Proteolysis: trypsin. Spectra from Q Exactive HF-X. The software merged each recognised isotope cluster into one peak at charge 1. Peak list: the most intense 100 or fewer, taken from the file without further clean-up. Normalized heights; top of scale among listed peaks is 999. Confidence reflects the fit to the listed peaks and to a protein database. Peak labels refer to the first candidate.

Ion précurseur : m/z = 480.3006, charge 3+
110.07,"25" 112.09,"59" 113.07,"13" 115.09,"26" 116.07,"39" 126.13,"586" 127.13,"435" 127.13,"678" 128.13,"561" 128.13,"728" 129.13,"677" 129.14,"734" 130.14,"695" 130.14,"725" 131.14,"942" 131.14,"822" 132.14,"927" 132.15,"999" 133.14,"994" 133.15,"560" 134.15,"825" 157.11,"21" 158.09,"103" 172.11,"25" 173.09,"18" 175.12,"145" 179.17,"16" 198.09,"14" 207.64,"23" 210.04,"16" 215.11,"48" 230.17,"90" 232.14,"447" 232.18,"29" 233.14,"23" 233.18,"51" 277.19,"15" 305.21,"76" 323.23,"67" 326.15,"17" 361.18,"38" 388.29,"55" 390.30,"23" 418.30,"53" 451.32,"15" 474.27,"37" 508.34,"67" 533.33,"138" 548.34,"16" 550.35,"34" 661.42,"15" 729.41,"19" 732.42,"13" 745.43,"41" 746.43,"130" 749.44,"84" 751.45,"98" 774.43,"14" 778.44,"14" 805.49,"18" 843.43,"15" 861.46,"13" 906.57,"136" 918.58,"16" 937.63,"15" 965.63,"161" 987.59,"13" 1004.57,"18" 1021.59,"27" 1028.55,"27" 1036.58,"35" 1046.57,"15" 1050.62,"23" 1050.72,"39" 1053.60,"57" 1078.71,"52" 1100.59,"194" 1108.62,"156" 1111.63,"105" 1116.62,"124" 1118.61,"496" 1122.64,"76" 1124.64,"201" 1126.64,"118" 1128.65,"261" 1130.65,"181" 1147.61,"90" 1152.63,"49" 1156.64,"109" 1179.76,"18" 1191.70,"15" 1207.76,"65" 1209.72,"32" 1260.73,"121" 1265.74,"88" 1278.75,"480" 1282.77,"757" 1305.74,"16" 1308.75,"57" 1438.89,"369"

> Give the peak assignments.
175.12  y1 +R
232.14  y2 +G
361.18  y3 +E
474.27  y4 +I
906.57  y5 +K(tmtpro)
1021.59  y6 +D
418.30  b1 +(tmtpro)-L
533.33  b2 +D
965.63  b3 +K(tmtpro)
1078.71  b4 +I
1207.76  b5 +E
157.11  y1-18
158.09  y1-17
215.11  y2-17
1004.57  y6-17
390.30  a1
937.63  a3
1050.72  a4
1179.76  a5
1438.89  precursor
661.42  int DK(tmtpro)I
112.09  immonium R-17
305.21  intact tag
126.13  tag reporter
127.13  tag reporter
127.13  tag reporter
128.13  tag reporter
128.13  tag reporter
129.13  tag reporter
129.14  tag reporter
130.14  tag reporter
130.14  tag reporter
131.14  tag reporter
131.14  tag reporter
132.14  tag reporter
132.15  tag reporter
133.14  tag reporter
133.15  tag reporter
134.15  tag reporter
233.14  y2+i

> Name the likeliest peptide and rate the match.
{"(tmtpro)-LDK(tmtpro)IEGR": 0.99}

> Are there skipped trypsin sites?
1, C-terminal to K3.